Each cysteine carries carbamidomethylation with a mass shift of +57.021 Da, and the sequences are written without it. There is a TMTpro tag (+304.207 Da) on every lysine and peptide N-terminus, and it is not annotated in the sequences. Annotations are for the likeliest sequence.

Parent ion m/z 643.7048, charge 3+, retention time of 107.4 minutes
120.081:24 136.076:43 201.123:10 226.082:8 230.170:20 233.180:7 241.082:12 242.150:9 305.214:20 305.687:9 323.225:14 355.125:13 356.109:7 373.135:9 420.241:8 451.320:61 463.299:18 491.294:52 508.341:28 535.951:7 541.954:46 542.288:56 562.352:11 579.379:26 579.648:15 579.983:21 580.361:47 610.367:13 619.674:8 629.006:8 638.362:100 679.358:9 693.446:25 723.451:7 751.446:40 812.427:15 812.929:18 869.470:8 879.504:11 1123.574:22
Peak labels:
ion	m/z
y1 +K	451.32
y2 +E	580.36
y3 +L	693.45
b1 +W	491.29
b2 +F	638.36
b3 +L	751.45
b4 +Q	879.50
b6 +ED	1123.57
y2-H2O	562.35
a1	463.30
a2	610.37
a3	723.45
int. LQ	242.15
int. QED-H2O	355.13
int. QED	373.14
F immonium	120.08
cleaved tag	305.21
Rank 1: WFLQEDILEK
ID confidence: very strong, 99%
Other candidates: none in contention
PTMs: only the fixed ones; Elemental formula: C79[13C]14H143N15[15N]4O24; Mass error: +1.1 ppm; Bond coverage: 8 of 9; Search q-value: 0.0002; Source protein: Arylacetamide deacetylase (Aadac, Q9QZH8); Location: 165-174; Organism: Rattus norvegicus; Neutral mass: 1928.093 Da; Order not fixed by the main ion series: E5-D6

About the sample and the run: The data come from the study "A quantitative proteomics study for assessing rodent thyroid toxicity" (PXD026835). Sample origin: Rattus norvegicus. Tissue lysed in RIPA buffer with inhibitors; SP3 digestion with trypsin; TMTpro 16-plex labelling; two fractions; nano-LC (UltiMate 3000, NanoMate ESI) on Q Exactive HF, top-15 data-dependent acquisition. Digested with trypsin. How were the spectra acquired? On Q Exactive HF, using HCD.